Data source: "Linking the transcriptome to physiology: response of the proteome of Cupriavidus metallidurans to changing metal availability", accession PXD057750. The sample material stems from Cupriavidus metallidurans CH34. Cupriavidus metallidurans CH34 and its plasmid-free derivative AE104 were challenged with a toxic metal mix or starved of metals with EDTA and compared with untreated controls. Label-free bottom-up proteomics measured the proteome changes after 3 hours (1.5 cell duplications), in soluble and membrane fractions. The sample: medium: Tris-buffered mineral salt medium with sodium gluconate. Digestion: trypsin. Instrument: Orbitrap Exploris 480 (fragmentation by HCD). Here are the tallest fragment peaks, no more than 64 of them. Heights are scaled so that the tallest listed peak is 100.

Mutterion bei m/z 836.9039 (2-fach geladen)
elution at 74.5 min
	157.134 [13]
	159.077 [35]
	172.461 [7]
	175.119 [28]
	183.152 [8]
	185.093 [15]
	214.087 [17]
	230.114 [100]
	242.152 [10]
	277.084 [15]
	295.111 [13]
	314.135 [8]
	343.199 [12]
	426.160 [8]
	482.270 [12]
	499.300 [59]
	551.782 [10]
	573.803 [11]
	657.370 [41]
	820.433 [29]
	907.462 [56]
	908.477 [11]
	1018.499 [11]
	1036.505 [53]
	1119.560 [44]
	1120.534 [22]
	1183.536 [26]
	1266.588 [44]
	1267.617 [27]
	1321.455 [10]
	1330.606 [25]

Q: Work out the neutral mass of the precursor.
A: By the relation M = (m/z − 1.00728) × 2, M is 1671.793 Da.

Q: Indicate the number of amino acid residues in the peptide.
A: Peptide length = 15 residues.

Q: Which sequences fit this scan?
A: SAALFM[+15.9949]ESYGTPQVR
Probability correct: 99%
Other possibilities: -

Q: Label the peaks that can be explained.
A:
b2	159.077
y1	175.119
b3	230.114
int. M[+15.9949]E	277.084
int. FM[+15.9949]	295.111
b4	343.199
y4-NH3	482.270
y4	499.300
y6	657.370
y7	820.433
y8	907.462
y9-H2O	1018.499
y9	1036.505
y10	1183.536
y11	1330.606